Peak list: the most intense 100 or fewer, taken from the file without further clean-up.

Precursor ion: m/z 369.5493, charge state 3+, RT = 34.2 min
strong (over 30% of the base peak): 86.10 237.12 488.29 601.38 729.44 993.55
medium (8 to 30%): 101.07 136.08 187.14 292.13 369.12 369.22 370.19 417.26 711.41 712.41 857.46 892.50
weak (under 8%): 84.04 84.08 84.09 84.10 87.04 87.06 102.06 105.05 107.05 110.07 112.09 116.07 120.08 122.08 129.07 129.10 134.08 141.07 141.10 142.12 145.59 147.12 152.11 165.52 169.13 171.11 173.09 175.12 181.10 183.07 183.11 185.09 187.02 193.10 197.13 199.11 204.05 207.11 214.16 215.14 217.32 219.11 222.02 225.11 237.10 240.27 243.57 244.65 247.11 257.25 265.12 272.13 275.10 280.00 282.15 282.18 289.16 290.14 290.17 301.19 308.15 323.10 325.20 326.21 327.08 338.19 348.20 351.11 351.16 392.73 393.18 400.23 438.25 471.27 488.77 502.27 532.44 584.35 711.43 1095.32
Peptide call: ITYQIAKNR - 99%
Formula: C49H83N15O14; Theoretical neutral mass: 1105.6244 Da; Error: +1.5 ppm; Bond coverage: 8 of 8; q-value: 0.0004; Protein's organism: Homo sapiens; Residues the ladder does not order: none
Peaks accounted for:
mz,ion
84.04,Q-NH3 immonium
84.08,K-NH3 immonium
86.10,L/I immonium
87.06,N immonium
101.07,Q immonium
112.09,R-NH3 immonium
136.08,Y immonium
175.12,y(1)
187.14,a(2)
197.13,b(2)-H2O
215.14,b(2)
237.12,TY-CO internal
244.65,y(4) 2+
247.11,TY-H2O internal
265.12,TY internal
272.13,y(2)-NH3
289.16,y(2)
292.13,YQ internal
301.19,y(5) 2+
393.18,TYQ internal
400.23,y(3)-NH3
417.26,y(3)
471.27,y(4)-NH3
488.29,y(4)
488.77,y(8)-NH3 2+
584.35,y(5)-NH3
601.38,y(5)
712.41,y(6)-NH3
729.44,y(6)
892.50,y(7)
993.55,y(8)

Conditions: Sample origin: Homo sapiens. Sample conditions: extract: MHC class I immunoprecipitated peptides. The experiment did not involve protease digestion of the sample. Note that the instrument was orbitrap.